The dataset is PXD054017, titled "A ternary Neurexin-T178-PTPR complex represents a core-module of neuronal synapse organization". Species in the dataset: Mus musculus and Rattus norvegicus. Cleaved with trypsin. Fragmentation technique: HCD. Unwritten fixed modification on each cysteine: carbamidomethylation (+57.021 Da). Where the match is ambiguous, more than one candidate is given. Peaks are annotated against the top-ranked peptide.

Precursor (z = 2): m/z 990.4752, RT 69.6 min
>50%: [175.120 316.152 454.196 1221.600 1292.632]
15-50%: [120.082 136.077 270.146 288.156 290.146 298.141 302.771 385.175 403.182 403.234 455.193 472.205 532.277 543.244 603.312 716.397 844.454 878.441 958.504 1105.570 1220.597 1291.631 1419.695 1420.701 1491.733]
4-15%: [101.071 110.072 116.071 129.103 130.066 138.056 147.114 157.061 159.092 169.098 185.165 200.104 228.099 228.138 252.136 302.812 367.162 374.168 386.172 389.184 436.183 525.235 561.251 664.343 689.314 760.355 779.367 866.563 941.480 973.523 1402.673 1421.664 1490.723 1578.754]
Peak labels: 175.120 (y1), 290.146 (y2), 403.234 (y3), 532.277 (y4), 603.312 (y5), 716.397 (y6), 844.454 (y7), 958.504 (y8), 1105.570 (y9), 1220.597 (y10), 1291.631 (y11), 1419.695 (y12), 1490.723 (y13), 316.152 (b3), 403.182 (b4), 561.251 (b6), 689.314 (b7), 760.355 (b8), 941.480 (y8-NH3), 1402.673 (y12-NH3), 298.141 (b3-H2O), 385.175 (b4-H2O), 472.205 (b5-H2O), 543.244 (b6-H2O), 288.156 (a3), 200.104 (internal-AQ), 374.168 (internal-SSAQ), 386.172 (internal-AQAD), 101.071 (imm. Q), 120.082 (imm. F), 1221.600 (y10 iso1), 1292.632 (y11 iso1), 1420.701 (y12 iso1), 1491.733 (y13 iso1)
Candidates, best first:
#1 [Formyl]-SSLSSAQADFNQLAELDR 0.80
#2 something else 0.20
Observed mass: 1978.936 Da